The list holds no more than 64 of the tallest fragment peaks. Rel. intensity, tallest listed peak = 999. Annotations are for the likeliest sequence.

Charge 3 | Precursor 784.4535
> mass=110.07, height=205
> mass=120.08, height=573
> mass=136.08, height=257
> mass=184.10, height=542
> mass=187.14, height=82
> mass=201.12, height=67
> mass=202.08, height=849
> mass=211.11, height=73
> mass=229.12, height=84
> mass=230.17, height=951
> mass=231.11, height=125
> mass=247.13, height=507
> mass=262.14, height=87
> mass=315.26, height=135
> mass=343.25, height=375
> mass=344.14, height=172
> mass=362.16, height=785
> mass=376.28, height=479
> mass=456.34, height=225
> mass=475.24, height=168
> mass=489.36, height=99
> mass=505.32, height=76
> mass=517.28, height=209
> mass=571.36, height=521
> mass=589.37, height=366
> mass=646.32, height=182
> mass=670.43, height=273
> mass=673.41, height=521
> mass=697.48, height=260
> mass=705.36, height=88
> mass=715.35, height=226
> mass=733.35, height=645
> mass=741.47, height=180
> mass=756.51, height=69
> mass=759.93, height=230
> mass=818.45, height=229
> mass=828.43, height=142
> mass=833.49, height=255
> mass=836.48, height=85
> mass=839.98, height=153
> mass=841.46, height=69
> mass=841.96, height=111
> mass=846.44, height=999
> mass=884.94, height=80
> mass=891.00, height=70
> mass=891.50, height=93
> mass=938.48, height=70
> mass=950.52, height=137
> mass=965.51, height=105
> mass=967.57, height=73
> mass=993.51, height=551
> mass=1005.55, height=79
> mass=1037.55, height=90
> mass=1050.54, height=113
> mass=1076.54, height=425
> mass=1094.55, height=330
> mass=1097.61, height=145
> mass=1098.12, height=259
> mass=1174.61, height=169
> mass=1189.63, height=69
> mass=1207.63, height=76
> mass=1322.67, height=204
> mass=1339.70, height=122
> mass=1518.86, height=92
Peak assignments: y1 +K[TMT6plex] = 376.28, y4 +PAE = 673.41, y6^2+ +FK[TMT6plex] = 589.37, y9 +PED = 1518.86, y9^2+ = 759.93, y10^2+ +Y = 841.46, y11^2+ +V = 891.00, b1 +[TMT6plex]-L = 343.25, b2 +I = 456.34, b3 +D = 571.36, b4 +V = 670.43, b5 +Y = 833.49, b8 +PED = 1174.61, b10^2+ +FK[TMT6plex] = 839.98, a1 = 315.26, imm F = 120.08, imm Y = 136.08, cleaved tag = 230.17, y10^2+ isotope = 841.96, y11^2+ isotope = 891.50
Likeliest peptide: [TMT6plex]-LIDVYPEDFK[TMT6plex]PAEK[TMT6plex] (confident, 99%)
PTMs: a TMT 6/10/11-plex tag on the N-terminus, a TMT 6/10/11-plex tag on K10 and a TMT 6/10/11-plex tag on K14; Monoisotopic mass: 2350.3393 Da; Mass error: -0.3 ppm; Share of listed intensity explained: 37%; Bond coverage: 8 of 13; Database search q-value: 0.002

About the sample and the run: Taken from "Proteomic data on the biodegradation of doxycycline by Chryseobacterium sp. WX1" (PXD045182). The sample was taken from Chryseobacterium sp. P567. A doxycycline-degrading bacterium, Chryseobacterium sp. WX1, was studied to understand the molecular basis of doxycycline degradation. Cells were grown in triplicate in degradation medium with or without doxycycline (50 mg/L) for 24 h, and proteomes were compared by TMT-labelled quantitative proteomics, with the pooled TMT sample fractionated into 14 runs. The sample: strain: WX1; material: cells; time: 24 h; medium: doxycycline degradation medium. Digest: trypsin. Fragmentation: HCD; instrument: Orbitrap Exploris 480.